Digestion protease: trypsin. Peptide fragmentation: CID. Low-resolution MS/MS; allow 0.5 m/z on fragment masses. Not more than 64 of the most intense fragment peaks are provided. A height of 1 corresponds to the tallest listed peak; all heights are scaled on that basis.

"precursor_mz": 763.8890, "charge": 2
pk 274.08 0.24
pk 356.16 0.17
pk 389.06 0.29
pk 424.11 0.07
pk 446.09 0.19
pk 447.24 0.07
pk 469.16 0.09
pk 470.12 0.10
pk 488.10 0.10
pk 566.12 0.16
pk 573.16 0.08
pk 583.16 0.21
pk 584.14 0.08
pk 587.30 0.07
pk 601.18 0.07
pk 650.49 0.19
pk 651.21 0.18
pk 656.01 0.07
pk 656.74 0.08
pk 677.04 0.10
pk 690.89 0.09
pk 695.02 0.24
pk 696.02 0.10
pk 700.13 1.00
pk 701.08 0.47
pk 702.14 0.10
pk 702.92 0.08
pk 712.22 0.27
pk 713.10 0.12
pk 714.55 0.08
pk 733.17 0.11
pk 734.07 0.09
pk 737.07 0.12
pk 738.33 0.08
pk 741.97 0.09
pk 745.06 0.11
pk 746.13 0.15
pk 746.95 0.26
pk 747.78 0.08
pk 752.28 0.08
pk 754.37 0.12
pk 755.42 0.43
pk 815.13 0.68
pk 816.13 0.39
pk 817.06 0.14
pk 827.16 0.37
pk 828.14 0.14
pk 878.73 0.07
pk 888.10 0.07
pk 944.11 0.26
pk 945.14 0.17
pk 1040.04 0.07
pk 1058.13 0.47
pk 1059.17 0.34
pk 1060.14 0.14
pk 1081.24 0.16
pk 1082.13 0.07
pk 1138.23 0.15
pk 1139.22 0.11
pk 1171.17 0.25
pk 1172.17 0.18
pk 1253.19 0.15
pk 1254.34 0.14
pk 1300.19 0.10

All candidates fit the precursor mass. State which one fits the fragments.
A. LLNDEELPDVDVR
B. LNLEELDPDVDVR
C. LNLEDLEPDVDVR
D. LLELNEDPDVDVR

(D)
The matched b and y ions number 10 for A, 11 for B, 9 for C and 17 for D.

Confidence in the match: confident, 99%
Fragment annotation: 274.08: y2, 356.16: b3, 389.06: y3, 469.16: b4, 470.12: y4-H2O, 488.10: y4, 566.12: b5-NH3, 583.16: b5, 584.14: b5 13C, 650.49: y11^2+, 700.13: y6, 701.08: y6 13C, 712.22: b6, 713.10: b6 13C, 815.13: y7, 816.13: y7 13C, 827.16: b7, 828.14: b7 13C, 944.11: y8, 945.14: y8 13C, 1058.13: y9, 1059.17: y9 13C, 1138.23: b10, 1139.22: b10 13C, 1171.17: y10, 1172.17: y10 13C, 1253.19: b11, 1254.34: b11 13C, 1300.19: y11